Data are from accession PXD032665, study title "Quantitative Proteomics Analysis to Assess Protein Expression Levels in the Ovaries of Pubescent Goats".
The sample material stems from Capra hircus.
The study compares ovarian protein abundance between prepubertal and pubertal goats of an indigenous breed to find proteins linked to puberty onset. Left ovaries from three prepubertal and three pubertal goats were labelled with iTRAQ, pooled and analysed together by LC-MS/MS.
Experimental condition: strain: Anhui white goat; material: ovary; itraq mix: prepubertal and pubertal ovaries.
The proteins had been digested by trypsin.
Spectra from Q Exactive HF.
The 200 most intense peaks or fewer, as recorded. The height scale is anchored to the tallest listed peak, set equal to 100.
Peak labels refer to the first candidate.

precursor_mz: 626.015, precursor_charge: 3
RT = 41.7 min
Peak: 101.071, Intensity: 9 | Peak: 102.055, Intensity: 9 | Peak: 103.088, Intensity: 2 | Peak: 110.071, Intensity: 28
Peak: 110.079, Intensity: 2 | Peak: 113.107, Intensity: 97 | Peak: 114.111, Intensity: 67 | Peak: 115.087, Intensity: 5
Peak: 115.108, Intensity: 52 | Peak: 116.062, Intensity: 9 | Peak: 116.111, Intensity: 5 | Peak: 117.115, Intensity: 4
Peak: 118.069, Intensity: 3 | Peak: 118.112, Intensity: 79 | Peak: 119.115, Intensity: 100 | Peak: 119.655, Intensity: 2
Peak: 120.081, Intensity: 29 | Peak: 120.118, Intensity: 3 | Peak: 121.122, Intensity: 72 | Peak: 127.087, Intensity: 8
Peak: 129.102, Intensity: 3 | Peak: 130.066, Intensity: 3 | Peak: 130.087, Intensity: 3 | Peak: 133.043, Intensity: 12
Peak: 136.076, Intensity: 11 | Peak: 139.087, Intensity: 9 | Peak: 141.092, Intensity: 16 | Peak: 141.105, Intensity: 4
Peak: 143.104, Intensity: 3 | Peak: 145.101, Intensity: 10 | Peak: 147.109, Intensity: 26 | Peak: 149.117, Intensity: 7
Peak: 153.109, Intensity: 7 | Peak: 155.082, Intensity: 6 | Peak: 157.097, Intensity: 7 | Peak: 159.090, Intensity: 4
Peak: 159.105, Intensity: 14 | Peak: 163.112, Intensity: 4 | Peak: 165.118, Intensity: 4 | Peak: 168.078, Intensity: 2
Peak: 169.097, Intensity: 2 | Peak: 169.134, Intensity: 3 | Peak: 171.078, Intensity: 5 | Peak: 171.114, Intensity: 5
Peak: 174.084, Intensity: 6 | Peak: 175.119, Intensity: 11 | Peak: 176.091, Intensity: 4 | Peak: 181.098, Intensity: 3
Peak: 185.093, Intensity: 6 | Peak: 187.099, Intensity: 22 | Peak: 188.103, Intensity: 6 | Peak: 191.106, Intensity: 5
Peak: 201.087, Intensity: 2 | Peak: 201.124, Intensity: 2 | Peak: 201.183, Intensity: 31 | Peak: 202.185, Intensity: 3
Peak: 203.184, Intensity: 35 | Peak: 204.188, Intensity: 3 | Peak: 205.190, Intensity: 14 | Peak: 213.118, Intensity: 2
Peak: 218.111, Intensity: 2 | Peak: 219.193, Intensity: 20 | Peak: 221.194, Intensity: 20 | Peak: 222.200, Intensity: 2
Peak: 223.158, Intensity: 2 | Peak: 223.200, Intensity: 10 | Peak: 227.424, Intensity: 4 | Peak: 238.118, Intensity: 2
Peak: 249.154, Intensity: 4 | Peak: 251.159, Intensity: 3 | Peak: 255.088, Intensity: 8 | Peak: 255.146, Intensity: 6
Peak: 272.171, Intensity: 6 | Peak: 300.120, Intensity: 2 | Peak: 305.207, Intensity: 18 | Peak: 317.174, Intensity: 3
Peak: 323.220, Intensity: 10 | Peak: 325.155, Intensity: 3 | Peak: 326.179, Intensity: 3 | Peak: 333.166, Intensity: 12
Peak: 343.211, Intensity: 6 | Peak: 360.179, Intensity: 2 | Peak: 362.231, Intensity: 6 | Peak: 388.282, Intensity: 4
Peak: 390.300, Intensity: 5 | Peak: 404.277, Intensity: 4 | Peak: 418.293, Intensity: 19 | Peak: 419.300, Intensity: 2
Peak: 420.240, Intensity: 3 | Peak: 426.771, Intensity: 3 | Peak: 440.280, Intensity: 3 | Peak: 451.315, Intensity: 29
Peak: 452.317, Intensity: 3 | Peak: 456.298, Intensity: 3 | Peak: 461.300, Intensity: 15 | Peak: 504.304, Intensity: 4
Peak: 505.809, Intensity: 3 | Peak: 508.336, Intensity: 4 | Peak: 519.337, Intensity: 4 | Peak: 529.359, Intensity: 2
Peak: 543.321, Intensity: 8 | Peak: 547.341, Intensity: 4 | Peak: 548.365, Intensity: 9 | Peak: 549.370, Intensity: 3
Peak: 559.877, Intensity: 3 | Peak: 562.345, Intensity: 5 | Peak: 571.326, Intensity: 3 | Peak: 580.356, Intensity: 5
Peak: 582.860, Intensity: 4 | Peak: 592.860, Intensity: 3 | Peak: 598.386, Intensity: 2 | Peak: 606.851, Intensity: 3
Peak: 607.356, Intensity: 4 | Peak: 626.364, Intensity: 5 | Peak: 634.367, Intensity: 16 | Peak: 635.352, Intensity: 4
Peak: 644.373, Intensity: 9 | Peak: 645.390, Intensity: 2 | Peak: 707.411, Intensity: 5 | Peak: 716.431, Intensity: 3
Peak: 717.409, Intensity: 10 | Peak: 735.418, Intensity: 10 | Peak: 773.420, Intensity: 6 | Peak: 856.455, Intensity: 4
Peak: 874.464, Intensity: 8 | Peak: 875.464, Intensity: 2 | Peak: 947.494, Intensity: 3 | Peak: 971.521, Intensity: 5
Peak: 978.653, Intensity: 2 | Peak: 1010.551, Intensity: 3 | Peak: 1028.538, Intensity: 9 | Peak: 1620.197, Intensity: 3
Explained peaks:
175.119  y1 +R
272.171  y2 +P
343.211  y3 +A
456.298  y4 +I
543.321  y5 +S
644.373  y6 +T
773.420  y7 +E
874.464  y8 +T
971.521  y9 +P
1028.538  y10 +G
571.326  y11^2 +I
418.293  b1 +[+304.2054]-I
519.337  b2 +T
634.367  b3 +D
735.418  b4 +T
255.146  y2-NH3
326.179  y3-NH3
856.455  y8-H2O
717.409  b4-H2O
390.300  a1
102.055  immonium E
113.107  reporter ion
114.111  reporter ion
115.108  reporter ion
116.111  reporter ion
117.115  reporter ion
118.112  reporter ion
119.115  reporter ion
120.118  reporter ion
121.122  reporter ion
419.300  b1 M+1
875.464  y8 M+1
Suggested sequence: [+304.2054]-ITDTIGPTETSIAPR (0.99)
Modified residues: an iTRAQ 8-plex tag on the N-terminus; Elemental formula: C74[13C]7H138N21[15N]O28; Monoisotopic mass: 1875.0256 Da; Intensity explained: 48%; Backbone bonds with an ion: 14 of 14; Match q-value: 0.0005; Neutral mass: 1875.023 Da; Stretches of unproven order: none